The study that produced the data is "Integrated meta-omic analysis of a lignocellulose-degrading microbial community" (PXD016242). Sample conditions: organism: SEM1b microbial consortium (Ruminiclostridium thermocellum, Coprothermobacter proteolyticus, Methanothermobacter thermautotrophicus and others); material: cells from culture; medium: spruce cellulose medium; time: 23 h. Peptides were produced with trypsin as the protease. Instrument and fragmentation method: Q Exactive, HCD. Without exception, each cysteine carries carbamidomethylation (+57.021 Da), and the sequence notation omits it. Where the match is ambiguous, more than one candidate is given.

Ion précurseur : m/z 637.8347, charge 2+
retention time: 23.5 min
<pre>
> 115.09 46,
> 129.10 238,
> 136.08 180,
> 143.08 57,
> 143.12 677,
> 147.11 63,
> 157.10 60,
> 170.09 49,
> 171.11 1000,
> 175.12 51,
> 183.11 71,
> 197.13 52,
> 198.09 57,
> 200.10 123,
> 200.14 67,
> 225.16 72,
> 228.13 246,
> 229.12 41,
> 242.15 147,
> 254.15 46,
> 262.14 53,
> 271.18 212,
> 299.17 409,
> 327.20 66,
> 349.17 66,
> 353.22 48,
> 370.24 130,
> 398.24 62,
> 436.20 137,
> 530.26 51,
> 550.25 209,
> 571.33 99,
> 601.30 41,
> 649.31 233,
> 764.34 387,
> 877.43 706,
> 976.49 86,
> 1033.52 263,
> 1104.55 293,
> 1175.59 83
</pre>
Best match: VAAGVLDVNSSDK
ID confidence: 0.99
Molecular formula: C53H91N15O21
Explained intensity: 86%
Protein's organism: Acetivibrio thermocellus
Stretches of unproven order: none
Fragment ions: b2 (171.11), y8 (877.43), a2 (143.12), b4 (299.17), y7 (764.34), y11 (1104.55), y10 (1033.52), internal AGV (228.13), y1-H2O (129.10), y6 (649.31), a4 (271.18), y5 (550.25), b3 (242.15), y4 (436.20), a5 (370.24), internal AAG (200.10), y9 (976.49), y12 (1175.59), y3 (349.17), y1 (147.11), b5 (398.24), internal GV (157.10), internal AA (143.08), y2 (262.14), internal AA-CO (115.09), internal LD (229.12)